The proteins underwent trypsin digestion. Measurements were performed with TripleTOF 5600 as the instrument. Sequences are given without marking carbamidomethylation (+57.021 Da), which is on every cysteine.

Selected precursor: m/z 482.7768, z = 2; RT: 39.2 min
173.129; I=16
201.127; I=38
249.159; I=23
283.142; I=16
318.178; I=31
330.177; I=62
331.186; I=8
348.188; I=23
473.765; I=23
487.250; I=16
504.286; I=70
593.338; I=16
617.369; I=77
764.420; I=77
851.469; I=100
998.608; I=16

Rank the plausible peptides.
LSFISVGNK
ID confidence: very strong

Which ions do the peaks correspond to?
318.18 = y3, 504.29 = y5, 617.37 = y6, 764.42 = y7, 851.47 = y8, 201.13 = b2, 348.19 = b3, 487.25 = y5-NH3, 330.18 = b3-H2O, 173.13 = a2, 473.77 = p-H2O++

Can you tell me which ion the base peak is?
m/z 851.469 is labelled y8, which refers to the last 8 residues (SFISVGNK), charge 1+.

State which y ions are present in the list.
y3, y5, y6, y7 and y8.